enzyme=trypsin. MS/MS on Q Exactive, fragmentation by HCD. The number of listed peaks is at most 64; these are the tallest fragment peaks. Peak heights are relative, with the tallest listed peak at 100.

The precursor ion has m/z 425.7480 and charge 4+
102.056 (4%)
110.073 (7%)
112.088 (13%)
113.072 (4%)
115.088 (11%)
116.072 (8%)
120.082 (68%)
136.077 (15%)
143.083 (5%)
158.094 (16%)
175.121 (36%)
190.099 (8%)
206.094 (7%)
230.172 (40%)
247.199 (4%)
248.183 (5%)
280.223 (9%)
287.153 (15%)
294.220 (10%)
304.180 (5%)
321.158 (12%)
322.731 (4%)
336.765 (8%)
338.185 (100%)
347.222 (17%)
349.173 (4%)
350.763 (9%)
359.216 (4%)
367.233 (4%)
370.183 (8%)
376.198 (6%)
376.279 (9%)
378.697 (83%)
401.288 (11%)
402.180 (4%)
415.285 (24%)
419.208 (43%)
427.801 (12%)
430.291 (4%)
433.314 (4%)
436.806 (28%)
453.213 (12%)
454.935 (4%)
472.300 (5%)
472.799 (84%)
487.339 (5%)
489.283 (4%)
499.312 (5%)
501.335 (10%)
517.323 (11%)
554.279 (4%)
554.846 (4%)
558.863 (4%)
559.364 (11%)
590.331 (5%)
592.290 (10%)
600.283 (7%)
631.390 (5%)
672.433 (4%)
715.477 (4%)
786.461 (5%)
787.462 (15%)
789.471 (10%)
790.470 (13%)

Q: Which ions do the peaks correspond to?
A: imm E = 102.056, imm R-NH3 = 112.088, imm F = 120.082, imm Y = 136.077, y1-NH3 = 158.094, y1 = 175.121, cleaved tag = 230.172, b1++ = 294.220, int. FR = 304.180, y2-NH3 = 321.158, y2 = 338.185, b2++ = 350.763, y5-NH3++ = 370.183, y5++ = 378.697, b3++ = 415.285, int. DFR = 419.208, y3 = 453.213, b7+++ = 454.935, b4++ = 472.799, y4-NH3 = 592.290

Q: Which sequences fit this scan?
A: [TMT6plex]-K[TMT6plex]LEDFRDYR
Estimated confidence: 99%
Not ruled out: none in contention

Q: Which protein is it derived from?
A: Alpha-actinin-1 (Actn1, Q7TPR4, Mus musculus), residues 312 to 320 (shared; other genes: 3).

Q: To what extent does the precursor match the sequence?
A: The calculated value is m/z 425.7438, and the resulting error is +10.0 ppm.

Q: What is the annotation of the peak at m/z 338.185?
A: The ion at m/z 338.185 is y2, corresponding to the last 2 residues (YR), charge 1+.

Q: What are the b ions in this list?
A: b1, b2, b3, b4 and b7.